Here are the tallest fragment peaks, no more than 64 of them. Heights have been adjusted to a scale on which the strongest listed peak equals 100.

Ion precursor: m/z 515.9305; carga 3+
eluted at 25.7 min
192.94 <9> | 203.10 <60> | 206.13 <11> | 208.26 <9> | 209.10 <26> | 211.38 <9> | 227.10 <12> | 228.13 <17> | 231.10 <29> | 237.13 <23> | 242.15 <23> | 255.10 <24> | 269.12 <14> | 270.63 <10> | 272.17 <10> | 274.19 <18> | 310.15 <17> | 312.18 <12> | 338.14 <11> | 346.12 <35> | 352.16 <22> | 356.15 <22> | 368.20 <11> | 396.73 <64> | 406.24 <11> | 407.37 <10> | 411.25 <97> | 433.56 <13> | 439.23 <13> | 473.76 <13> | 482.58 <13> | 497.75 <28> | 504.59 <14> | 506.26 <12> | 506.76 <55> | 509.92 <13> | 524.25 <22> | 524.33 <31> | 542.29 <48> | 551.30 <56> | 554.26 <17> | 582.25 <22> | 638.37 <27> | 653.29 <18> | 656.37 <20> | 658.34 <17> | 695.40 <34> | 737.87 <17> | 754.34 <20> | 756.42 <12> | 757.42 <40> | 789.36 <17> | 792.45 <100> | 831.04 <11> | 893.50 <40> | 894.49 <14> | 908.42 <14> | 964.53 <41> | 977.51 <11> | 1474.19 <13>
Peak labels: 274.19 y2, 411.25 y3, 206.13 y3++, 524.33 y4, 638.37 y5, 695.40 y6, 792.45 y7, 396.73 y7++, 893.50 y8, 964.53 y9, 551.30 y10++, 658.34 y12++, 439.23 y12+++, 231.10 b2, 346.12 b3, 582.25 b5, 653.29 b6, 754.34 b7, 908.42 b9, 473.76 y9-H2O++, 542.29 y10-H2O++, 203.10 a2, 554.26 a5, 509.92 parent-H2O+++, 209.10 int HA, 228.13 int NL, 237.13 int VH, 269.12 int PGN, 310.15 int HAT, 352.16 int DVH
Candidates:
  TEDVHATPGNLHVR (99%)
Modifications: none; Elemental formula: C65H104N22O22; Error: +0.1 ppm; Bond coverage: 11 of 13; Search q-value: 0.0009; Taxon: Chaetomium thermophilum

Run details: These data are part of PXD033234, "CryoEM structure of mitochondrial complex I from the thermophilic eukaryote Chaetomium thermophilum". The sample derives from Thermochaetoides thermophila. Sample conditions: material: purified mitochondrial complex I. Protease: trypsin. Fragmentation was carried out by HCD, with Orbitrap Fusion Lumos as the instrument.